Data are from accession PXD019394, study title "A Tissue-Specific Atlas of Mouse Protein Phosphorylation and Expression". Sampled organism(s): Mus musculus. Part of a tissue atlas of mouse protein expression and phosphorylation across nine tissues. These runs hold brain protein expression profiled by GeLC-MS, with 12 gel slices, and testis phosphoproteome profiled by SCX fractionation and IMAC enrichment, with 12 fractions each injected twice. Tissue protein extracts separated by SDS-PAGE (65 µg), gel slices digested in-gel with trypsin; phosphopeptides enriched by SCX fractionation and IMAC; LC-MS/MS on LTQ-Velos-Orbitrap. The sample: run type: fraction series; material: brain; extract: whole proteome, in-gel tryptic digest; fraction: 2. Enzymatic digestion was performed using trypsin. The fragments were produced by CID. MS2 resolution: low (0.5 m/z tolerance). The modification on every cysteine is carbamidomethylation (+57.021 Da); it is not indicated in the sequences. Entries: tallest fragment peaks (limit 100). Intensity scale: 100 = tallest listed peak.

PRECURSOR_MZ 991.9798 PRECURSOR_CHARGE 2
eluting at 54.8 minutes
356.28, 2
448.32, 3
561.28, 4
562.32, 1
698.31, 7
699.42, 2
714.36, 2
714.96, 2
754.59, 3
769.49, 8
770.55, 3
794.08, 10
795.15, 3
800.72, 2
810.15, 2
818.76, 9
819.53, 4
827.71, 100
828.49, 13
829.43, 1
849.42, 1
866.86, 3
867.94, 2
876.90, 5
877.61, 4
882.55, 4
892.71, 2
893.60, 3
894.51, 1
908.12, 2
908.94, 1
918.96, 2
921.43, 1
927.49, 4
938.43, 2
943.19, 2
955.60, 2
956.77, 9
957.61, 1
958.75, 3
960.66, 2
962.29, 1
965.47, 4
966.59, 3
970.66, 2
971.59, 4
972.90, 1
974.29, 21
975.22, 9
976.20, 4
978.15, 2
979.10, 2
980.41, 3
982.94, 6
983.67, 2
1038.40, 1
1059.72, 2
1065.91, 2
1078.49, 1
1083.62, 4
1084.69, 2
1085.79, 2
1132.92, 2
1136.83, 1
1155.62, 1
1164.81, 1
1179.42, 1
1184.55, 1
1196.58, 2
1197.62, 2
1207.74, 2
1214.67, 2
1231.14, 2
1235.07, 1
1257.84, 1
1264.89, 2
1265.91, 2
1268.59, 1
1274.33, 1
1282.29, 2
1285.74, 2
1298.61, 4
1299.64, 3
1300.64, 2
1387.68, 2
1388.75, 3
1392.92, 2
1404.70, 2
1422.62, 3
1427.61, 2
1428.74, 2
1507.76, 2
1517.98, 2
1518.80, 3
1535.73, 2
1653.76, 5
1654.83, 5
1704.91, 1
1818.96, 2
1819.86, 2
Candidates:
- ETVPEENTSNIAHLWDK - 0.99
PTMs: none | Theoretical neutral mass: 1981.9381 Da | Precursor error: +3.5 ppm | Explained intensity: 50% | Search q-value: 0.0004 | Source protein: Intermembrane lipid transfer protein VPS13A (Vps13a, Q5H8C4)
Fragment assignments: 448.32 [y3 +WDK]; 561.28 [y4 +L]; 698.31 [y5 +H]; 769.49 [y6 +A]; 882.55 [y7 +I]; 1083.62 [y9 +SN]; 1298.61 [y11 +NT]; 1427.61 [y12 +E]; 714.36 [y12(2+)]; 1653.76 [y14 +PE]; 827.71 [y14(2+)]; 876.90 [y15(2+) +V]; 927.49 [y16(2+) +T]; 1214.67 [b11]; 1422.62 [b13 +AH]; 1535.73 [b14 +L]; 1404.70 [b13-H2O]; 1518.80 [b14-NH3]; 818.76 [y14-H2O(2+) or y14-NH3(2+)]; 982.94 [precursor-H2O(2+)]; 562.32 [y4 M+1]; 699.42 [y5 M+1]; 770.55 [y6 M+1]; 1084.69 [y9 M+1]; 1299.64 [y11 M+1]; 1428.74 [y12 M+1]; 1654.83 [y14 M+1]